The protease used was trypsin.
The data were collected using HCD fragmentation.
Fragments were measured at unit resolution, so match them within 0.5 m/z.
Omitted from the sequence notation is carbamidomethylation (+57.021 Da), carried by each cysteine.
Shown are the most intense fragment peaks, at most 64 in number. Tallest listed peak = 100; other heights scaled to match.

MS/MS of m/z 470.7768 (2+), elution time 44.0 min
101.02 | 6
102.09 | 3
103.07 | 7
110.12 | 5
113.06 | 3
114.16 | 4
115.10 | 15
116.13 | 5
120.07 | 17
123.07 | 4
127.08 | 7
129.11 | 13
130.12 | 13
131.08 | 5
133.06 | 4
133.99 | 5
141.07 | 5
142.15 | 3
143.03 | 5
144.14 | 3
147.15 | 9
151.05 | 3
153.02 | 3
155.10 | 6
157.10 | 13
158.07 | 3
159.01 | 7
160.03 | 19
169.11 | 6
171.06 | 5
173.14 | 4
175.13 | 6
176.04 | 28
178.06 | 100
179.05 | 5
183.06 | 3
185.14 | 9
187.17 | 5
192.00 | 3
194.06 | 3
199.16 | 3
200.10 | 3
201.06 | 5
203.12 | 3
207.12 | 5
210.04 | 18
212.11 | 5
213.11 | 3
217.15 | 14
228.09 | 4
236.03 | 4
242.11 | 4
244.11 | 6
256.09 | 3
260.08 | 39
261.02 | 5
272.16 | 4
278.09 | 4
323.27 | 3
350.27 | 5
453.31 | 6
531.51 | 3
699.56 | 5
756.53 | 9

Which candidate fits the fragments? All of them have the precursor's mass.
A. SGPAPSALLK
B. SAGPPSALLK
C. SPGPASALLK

C: SPGPASALLK. Matched b and y ions per candidate: 6 for A, 4 for B and 8 for C.

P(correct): 98%
Ion assignments:
  147.15 y1 +K
  260.08 y2 +L
  531.51 y5 +SAL
  699.56 y7 +PA
  756.53 y8 +G
  185.14 b2 +SP
  242.11 b3 +G
  129.11 y1-H2O
  130.12 y1-NH3
  157.10 a2